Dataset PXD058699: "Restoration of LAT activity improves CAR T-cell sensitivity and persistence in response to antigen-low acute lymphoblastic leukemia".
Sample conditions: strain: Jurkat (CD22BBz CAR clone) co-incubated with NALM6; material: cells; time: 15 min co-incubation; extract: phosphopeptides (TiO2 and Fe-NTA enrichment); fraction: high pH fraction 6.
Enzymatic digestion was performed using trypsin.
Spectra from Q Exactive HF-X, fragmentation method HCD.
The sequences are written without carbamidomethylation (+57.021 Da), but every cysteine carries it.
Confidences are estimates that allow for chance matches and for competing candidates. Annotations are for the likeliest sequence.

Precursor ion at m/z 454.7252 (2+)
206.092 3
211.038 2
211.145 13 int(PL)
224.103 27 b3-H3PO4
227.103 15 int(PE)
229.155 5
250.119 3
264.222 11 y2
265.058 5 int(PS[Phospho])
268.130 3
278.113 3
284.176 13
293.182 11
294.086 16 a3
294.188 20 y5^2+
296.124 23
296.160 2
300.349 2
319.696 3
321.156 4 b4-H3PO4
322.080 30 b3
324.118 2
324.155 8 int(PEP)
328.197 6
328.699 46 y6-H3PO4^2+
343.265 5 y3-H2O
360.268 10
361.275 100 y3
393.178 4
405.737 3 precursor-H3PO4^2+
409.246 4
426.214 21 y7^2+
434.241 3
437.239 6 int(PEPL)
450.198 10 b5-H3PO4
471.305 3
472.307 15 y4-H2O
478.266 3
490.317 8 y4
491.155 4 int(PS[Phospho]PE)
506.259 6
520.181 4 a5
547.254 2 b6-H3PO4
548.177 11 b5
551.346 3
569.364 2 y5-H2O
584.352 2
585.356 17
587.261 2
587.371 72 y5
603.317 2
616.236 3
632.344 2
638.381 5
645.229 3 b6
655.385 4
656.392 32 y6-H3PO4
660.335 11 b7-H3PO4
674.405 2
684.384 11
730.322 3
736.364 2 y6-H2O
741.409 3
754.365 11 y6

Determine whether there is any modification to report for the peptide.
Yes. To be listed: phosphorylation on S3 and a SILAC label on K8.

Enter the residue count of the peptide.
It has 8 residues.

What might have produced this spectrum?
GPS[Phospho]PEPLK[Label:2H(4)]
Confidence: near certain

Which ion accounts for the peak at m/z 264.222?
The peak at m/z 264.222 comes from y2, that is, the last 2 residues (LK), charge 1+.